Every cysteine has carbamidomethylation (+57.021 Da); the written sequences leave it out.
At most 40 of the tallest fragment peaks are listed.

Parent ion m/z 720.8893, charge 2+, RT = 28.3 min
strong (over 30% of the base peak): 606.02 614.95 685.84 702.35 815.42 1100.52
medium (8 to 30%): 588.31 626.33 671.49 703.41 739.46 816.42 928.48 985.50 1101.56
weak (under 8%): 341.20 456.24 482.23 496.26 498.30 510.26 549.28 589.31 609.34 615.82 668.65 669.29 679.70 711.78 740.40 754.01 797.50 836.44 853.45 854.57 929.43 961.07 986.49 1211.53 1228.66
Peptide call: VLQN[+0.9840]GLINPADASK [almost certain, 99%]
PTMs: deamidation on N4; Error: +1.4 ppm; Matched intensity: 75%; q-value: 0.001; From protein: Trehalose monomycolate exporter MmpL3 (mmpL3, P9WJV5); Position in protein: 510-523; Organism: Mycobacterium tuberculosis; Measured neutral mass: 1439.764 Da; Residues the ladder does not order: P9-K14
Ions assigned: 341.20 = b3, 456.24 = b4, 496.26 = b5-NH3, 588.31 = y6, 589.31 = y6 M+1, 606.02 = y12-H2O++, 609.34 = b6-NH3, 614.95 = y12++, 626.33 = b6, 671.49 = y13++, 702.35 = y7, 703.41 = y7 M+1, 711.78 = parent-H2O++, 739.46 = b7, 740.40 = b7 M+1, 797.50 = y8-H2O, 815.42 = y8, 816.42 = y8 M+1, 836.44 = b8-NH3, 853.45 = b8, 854.57 = b8 M+1, 928.48 = y9, 929.43 = y9 M+1, 985.50 = y10, 986.49 = y10 M+1, 1100.52 = y11, 1101.56 = y11 M+1, 1211.53 = y12-NH3, 1228.66 = y12

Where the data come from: The sample under study is from Mycobacterium tuberculosis variant bovis BCG. The sample: strain: BCG; material: membrane vesicles; extract: SDS-PAGE in-gel tryptic digest. The digestion used trypsin. Run on LTQ Orbitrap Velos Pro. The fragment scans are low resolution (about ±0.5 m/z).